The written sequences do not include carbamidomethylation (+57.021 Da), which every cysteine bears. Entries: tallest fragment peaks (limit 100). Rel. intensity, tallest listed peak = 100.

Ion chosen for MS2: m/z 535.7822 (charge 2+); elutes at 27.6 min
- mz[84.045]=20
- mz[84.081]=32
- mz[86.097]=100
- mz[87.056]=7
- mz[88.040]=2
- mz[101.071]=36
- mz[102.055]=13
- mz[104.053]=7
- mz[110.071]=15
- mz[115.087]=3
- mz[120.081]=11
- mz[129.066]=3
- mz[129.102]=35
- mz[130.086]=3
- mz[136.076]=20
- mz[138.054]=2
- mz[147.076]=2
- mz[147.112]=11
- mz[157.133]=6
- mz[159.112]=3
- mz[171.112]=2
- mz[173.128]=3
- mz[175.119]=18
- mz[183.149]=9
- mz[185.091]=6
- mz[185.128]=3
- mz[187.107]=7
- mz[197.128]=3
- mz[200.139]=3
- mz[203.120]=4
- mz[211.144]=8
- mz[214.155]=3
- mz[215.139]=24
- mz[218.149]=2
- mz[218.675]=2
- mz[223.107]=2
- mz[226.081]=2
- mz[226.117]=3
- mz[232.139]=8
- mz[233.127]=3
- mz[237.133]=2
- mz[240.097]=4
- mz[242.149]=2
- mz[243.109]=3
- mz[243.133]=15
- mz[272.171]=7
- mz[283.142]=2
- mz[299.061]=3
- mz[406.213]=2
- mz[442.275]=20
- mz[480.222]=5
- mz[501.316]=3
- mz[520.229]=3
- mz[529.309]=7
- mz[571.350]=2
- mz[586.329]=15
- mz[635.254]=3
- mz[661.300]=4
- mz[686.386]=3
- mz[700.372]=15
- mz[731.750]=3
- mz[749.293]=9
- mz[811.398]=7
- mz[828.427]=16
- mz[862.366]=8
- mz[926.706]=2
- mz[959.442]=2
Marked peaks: 175.12 (y1) | 232.14 (y2) | 442.28 (y4) | 529.31 (y5) | 586.33 (y6) | 700.37 (y7) | 828.43 (y8) | 243.13 (b2) | 811.40 (y8-NH3) | 215.14 (a2) | 84.05 (E-H2O immonium) | 86.10 (L/I immonium) | 87.06 (N immonium) | 101.07 (Q immonium) | 102.06 (E immonium)
Proposed sequence: LEQNGSPLGR 99%
Mods: none; Elemental formula: C44H75N15O16; Precursor error: -1.7 ppm; Matched intensity: 52%; Bonds covered: 7 of 9; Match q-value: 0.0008; From protein: DNA-binding protein SATB1 (SATB1, Q01826); Location: 33-42; Measured neutral mass: 1069.550 Da

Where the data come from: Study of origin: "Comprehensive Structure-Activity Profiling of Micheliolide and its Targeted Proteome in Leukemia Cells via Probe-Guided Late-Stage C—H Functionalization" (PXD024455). The biological source of the sample is Homo sapiens. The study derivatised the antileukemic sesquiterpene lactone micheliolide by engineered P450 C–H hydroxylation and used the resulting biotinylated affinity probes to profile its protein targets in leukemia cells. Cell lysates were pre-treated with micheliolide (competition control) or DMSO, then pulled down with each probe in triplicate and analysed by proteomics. Sample conditions: strain: M9-ENL1; material: cell lysate; extract: neutravidin pull-down with biotinylated micheliolide probe. Digested with trypsin. The spectra come from Q Exactive Plus, and fragmentation was by HCD.